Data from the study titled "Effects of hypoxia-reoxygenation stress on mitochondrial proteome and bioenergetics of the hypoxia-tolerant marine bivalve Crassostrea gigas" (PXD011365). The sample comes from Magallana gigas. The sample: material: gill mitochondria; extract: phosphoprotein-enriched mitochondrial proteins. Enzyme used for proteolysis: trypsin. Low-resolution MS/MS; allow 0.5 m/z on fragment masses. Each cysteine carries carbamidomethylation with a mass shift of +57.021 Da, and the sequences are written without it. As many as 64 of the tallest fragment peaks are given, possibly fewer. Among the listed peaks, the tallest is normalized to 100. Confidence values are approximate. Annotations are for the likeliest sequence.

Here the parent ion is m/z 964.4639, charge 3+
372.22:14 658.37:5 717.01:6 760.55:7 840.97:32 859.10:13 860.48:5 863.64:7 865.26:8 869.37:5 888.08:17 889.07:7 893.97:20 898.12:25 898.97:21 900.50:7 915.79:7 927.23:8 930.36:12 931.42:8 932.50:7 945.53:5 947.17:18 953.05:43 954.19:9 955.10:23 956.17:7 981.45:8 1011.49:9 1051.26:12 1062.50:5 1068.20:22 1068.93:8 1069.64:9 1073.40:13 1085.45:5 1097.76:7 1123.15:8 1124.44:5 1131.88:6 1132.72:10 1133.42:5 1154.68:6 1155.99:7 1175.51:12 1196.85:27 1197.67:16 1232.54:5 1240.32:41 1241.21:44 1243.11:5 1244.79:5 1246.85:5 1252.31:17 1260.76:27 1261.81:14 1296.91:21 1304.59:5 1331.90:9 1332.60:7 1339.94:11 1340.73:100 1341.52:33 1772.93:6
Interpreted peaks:
- 372.22: y3
- 717.01: y13(2+)
- 760.55: y14(2+)
- 859.10: b15(2+)
- 893.97: y24(3+)
- 898.12: y16(2+)
- 915.79: b16(2+)
- 930.36: y9
- 931.42: y9 13C
- 945.53: y17-H2O(2+)
- 981.45: b17(2+)
- 1068.20: y19(2+)
- 1069.64: a10
- 1097.76: b10
- 1123.15: y20-H2O(2+)
- 1131.88: y20(2+)
- 1175.51: y11
- 1196.85: y21(2+)
- 1240.32: y22(2+)
- 1260.76: b23(2+)
- 1296.91: y23(2+)
- 1304.59: y12
- 1339.94: y24(2+)
Top hit: LVSLSEQNLLDCSKENMGCNGGLPQK
Confidence in the match: confident
Mass error: +2.6 ppm
Share of listed intensity explained: 36%
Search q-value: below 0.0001
Neutral mass: 2890.370 Da
Residues the ladder does not order: L1-V2, N8-L10, D11-C12, G18-L23, P24-K26